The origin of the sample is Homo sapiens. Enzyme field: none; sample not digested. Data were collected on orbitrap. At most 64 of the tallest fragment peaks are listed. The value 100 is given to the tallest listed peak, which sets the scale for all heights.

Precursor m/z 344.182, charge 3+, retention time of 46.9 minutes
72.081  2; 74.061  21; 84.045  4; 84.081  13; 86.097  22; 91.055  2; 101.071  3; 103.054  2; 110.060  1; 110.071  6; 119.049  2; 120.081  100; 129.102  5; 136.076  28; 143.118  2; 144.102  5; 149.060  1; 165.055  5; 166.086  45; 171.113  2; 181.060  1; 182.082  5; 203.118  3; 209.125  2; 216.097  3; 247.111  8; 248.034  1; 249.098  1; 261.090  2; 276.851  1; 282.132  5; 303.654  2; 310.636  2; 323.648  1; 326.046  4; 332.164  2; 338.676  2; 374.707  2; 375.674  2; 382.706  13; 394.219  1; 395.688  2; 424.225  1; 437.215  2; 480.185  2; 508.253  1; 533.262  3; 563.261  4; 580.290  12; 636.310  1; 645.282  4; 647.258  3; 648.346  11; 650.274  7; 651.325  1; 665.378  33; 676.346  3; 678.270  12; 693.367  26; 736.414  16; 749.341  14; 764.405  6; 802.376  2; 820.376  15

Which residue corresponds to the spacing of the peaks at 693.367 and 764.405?
They sit 71.038 apart, and that matches alanine (A) (residue mass 71.037).

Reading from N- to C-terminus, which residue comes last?
The residue is phenylalanine (F).

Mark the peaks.
y1+ +F (166.086); b3+ +KQH (394.219); b6+ +EGL (693.367); b7+ +A (764.405); b7++ (382.706); b2-H2O++ (120.081); b5-NH3+ (563.261); b5-NH3++ (282.132); b6-NH3+ (676.346); b6-NH3++ (338.676); b8-H2O++ (424.225); a7+ (736.414); int. GL-CO (143.118); int. GL (171.113); int. HEGL (437.215); immonium T (74.061); immonium E-H2O (84.045); immonium K-NH3 (84.081); immonium L/I (86.097); immonium Q (101.071); immonium H (110.071)

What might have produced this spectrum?
#1 KQHEGLATF, 99%

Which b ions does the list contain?
b3, b6 and b7.